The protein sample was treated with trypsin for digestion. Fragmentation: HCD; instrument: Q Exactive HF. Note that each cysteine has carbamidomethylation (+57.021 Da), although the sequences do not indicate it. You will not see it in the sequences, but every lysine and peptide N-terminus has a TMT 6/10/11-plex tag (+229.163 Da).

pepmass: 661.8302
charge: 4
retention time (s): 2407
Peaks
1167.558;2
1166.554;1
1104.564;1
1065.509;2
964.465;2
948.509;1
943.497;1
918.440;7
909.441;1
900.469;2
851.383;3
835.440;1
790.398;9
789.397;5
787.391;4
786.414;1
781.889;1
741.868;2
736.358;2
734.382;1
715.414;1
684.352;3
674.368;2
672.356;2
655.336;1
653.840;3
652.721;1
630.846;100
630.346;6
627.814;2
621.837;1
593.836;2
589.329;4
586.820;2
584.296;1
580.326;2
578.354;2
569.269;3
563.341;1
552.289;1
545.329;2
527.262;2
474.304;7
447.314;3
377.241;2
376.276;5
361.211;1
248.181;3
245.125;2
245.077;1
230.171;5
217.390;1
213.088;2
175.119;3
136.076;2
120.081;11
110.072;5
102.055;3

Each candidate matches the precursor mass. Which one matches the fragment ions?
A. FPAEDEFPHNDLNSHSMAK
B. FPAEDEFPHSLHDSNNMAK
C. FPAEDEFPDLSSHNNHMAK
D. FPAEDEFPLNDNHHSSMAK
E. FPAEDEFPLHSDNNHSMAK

Option C: FPAEDEFPDLSSHNNHMAK.

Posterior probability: 0.99
Peak labels:
- 102.055: imm. E
- 110.072: imm. H
- 120.081: imm. F
- 230.171: cleaved tag
- 376.276: y1
- 377.241: b1
- 447.314: y2
- 527.262: y12+++
- 545.329: b3
- 578.354: y3
- 584.296: y8++
- 627.814: y9++
- 674.368: b4
- 684.352: y10++
- 715.414: y4
- 741.868: y11++
- 781.889: y12-NH3++
- 789.397: b5
- 790.398: y12++
- 918.440: b6
- 943.497: y6
- 1065.509: b7